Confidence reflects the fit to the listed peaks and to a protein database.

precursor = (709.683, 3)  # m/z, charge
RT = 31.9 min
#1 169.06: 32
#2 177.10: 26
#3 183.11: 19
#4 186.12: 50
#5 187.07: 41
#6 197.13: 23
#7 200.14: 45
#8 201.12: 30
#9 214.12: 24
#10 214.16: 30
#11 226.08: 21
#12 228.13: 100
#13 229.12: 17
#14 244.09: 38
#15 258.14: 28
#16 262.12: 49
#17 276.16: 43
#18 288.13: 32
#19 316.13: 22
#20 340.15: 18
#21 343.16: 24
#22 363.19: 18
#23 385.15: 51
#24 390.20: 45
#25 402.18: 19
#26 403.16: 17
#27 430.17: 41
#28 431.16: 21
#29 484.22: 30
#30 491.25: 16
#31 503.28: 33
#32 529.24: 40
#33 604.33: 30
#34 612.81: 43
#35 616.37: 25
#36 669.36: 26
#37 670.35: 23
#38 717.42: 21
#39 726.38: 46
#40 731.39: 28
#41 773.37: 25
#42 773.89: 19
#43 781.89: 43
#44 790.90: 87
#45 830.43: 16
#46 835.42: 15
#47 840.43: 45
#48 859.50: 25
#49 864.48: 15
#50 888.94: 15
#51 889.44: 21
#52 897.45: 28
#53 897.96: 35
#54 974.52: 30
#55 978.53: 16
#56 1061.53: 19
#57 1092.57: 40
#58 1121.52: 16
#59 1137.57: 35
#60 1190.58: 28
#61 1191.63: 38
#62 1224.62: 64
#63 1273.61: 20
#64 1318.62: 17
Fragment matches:
790.90	y13^2
1224.62	y10
186.12	internal NV-CO
262.12	internal FN
726.38	y12^2
390.20	y3
840.43	y14^2
612.81	y10^2
276.16	y2
781.89	y13-H2O^2
187.07	b2
430.17	b4-H2O
529.24	b5-H2O
244.09	internal EN
897.96	y15^2+i
1137.57	y9
503.28	y4
169.06	b2-H2O
974.52	y8
201.12	internal LS
731.39	y6
897.45	y15^2
258.14	y2-H2O
669.36	y11^2
616.37	y5
859.50	y7
343.16	internal NVE
214.12	internal NV
316.13	b3-H2O
889.44	y15-NH3^2+i
226.08	internal EN-H2O
431.16	b4-NH3
183.11	internal LS-H2O
888.94	y15-NH3^2
Possible peptides: {"EGFNVENLSYDKDILNEK": 0.99}
Modifications: none; Elemental formula: C93H143N23O34; Calculated monoisotopic mass: 2126.0168 Da; Intensity explained: 60%; Backbone bonds with an ion: 15 of 17; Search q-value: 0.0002; Observed mass: 2126.027 Da
Further peaks fit a co-eluting peptide: INVNNFILQSEK (2+), giving b2 228.13, y3 363.19, y4 491.25, y5 604.33, y6 717.42, y7 864.48, y8 978.53, y9 1092.57

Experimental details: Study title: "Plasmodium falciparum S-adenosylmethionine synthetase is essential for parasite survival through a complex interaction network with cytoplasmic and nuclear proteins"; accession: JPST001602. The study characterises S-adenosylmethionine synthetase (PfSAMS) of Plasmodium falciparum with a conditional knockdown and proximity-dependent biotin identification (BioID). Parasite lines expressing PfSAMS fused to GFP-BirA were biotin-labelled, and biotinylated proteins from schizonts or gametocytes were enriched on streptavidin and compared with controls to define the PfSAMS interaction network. The enzyme used for digestion was trypsin. The data were collected using HCD fragmentation.